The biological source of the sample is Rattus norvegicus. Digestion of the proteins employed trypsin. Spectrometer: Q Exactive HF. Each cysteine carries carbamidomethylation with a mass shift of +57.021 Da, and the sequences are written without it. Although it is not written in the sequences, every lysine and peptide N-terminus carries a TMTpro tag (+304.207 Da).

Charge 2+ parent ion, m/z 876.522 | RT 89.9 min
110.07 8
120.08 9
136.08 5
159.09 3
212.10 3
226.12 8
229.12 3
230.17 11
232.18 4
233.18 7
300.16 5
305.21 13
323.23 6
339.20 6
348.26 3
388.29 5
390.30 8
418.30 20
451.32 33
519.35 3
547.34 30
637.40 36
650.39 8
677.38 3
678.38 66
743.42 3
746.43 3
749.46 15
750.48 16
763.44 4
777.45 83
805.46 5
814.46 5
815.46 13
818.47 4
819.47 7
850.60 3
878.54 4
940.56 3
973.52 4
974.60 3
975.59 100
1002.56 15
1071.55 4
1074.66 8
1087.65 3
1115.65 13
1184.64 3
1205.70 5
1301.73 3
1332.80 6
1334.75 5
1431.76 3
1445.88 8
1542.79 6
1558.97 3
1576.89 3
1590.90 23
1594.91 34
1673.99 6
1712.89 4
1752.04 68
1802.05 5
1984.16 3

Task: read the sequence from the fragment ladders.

The neutral mass calculated from the precursor m/z 876.522 and charge 2+ is 1751.029 Da.

The y ladder begins at 19.018 (water plus a proton) and is read from the C-terminus:
y1 451.32: +432.30 = K(+304.21)
y2 637.40: +186.08 = W
y3 750.48: +113.08 = L/I
y4 878.54: +128.06 = Q
y5 975.59: +97.05 = P
y6 1074.66: +99.07 = V
y7 1205.70: +131.04 = M
y8 1334.75: +129.05 = E
From the last y ion up to MH+: 417.29 = L/I with the terminal +304.21

The b series is read from the N-terminus and starts from a proton (1.007):
b1 418.30: +417.29 = L/I with the terminal +304.21
b2 547.34: +129.04 = E
b3 678.38: +131.04 = M
b4 777.45: +99.07 = V
b6 1002.56: +225.11 = a gap (could be P + Q, in either order)
b7 1115.65: +113.09 = L/I
b8 1301.73: +186.08 = W
Whole peptide (MH+, less water) minus the last b ion: 432.30 = K(+304.21)

With a calculated mass of 1751.030 Da, LEMVPQIWK is the matched peptide. The steps do not tell L from I, so the letters chosen there are not shown by the ladders.

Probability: 0.99
Fragment ions: 159.09 = immonium W, 226.12 = int(PQ), 305.21 = intact tag, 339.20 = int(PQI), 390.30 = a1, 418.30 = b1, 451.32 = y1, 519.35 = a2, 547.34 = b2, 637.40 = y2, 650.39 = a3, 678.38 = b3, 749.46 = a4, 750.48 = y3, 777.45 = b4, 878.54 = y4, 975.59 = y5, 1002.56 = b6, 1074.66 = y6, 1087.65 = a7, 1115.65 = b7, 1205.70 = y7, 1301.73 = b8, 1334.75 = y8, 1752.04 = prec